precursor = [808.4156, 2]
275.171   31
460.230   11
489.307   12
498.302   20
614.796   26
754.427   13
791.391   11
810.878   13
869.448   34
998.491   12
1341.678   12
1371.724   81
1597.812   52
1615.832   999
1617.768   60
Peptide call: IRLDQQDEETLQK
Estimated confidence: good, 90%
Mods: none
Precursor error: -2.9 ppm
Bond coverage: 7 of 12
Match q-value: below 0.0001
Source protein: Transcriptional regulator, AsnC family (BruAb2_0459, Q578Q2)
Organism: Brucella abortus
Precursor neutral mass: 1614.817 Da
Order not fixed by the main ion series: I1-D4, Q12-K13
Fragment annotation: 275.171 = y2 | 489.307 = y4 | 498.302 = b4 | 754.427 = b6 | 869.448 = b7 | 998.491 = b8 | 614.796 = b10++ | 1341.678 = b11 | 1615.832 = precursor

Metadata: Derived from Brucella abortus. Digestion protease: trypsin. MS/MS acquired on timsTOF Pro.